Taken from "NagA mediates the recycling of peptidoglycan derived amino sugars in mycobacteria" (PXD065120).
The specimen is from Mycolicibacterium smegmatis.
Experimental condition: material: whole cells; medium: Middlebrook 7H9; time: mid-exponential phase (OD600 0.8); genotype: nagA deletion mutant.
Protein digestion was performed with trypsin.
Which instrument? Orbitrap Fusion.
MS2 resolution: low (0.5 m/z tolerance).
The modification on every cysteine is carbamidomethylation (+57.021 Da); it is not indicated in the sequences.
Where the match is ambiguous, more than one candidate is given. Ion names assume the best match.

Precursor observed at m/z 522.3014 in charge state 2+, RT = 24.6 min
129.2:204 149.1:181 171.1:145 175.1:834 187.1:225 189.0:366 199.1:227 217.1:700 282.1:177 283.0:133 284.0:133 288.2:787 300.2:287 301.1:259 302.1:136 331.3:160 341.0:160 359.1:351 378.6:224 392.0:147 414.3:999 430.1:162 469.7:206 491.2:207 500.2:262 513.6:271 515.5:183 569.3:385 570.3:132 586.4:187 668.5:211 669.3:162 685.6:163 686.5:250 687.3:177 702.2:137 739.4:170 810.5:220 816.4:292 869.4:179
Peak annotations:
mz,ion
414.3,y8++
175.1,y1
288.2,b3
217.1,b2
189.0,a2
359.1,b4
513.6,prec-H2O++
199.1,b2-H2O
810.5,y8-NH3
668.5,y6-NH3
586.4,y5
515.5,y4
869.4,b9
331.3,y2
Top hit: SEAAVAALRR
Est. probability: 0.99
Chemical formula: C43H78N16O14; Precursor error: -0.1 ppm; Share of listed intensity explained: 53%; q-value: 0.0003; Organism: Mycolicibacterium smegmatis; Observed mass: 1042.588 Da; Stretches of unproven order: S1-E2, A7-L8